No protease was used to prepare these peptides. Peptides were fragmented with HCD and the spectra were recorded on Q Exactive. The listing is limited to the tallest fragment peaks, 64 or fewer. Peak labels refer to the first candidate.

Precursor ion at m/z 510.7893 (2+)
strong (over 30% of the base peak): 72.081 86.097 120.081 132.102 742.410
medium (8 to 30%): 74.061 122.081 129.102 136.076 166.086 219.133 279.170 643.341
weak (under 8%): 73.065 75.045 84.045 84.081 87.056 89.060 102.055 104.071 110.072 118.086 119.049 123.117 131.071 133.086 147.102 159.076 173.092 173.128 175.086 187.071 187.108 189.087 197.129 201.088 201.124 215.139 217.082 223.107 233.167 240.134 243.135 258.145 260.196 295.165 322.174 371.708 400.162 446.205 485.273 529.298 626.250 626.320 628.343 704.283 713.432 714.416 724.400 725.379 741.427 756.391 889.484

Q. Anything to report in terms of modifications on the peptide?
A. Modifications to report: none.

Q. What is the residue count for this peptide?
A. 9 amino acid residues.

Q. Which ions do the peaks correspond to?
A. {"immonium F": 120.081, "immonium L/I": 86.097, "immonium V": 72.081, "y1": 132.102, "b7": 742.410, "y2": 279.170, "b6": 643.341, "immonium T": 74.061, "immonium K-NH3": 84.081, "b8": 889.484, "b7-NH3": 725.379, "immonium E": 102.055, "b5": 529.298, "a7": 714.416, "immonium E-H2O": 84.045, "b6-NH3": 626.320, "immonium N": 87.056, "b7-H2O": 724.400, "b7^2": 371.708, "b6^2": 322.174, "TG internal": 159.076, "b2": 258.145, "b2-H2O": 240.134}

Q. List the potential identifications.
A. KETGLNVFL, 0.99

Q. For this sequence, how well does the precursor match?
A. Calculation gives m/z 510.7898, hence an error of -1.1 ppm.

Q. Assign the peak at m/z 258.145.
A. m/z 258.145 is labelled b2, which refers to the first 2 residues (KE), charge 1+.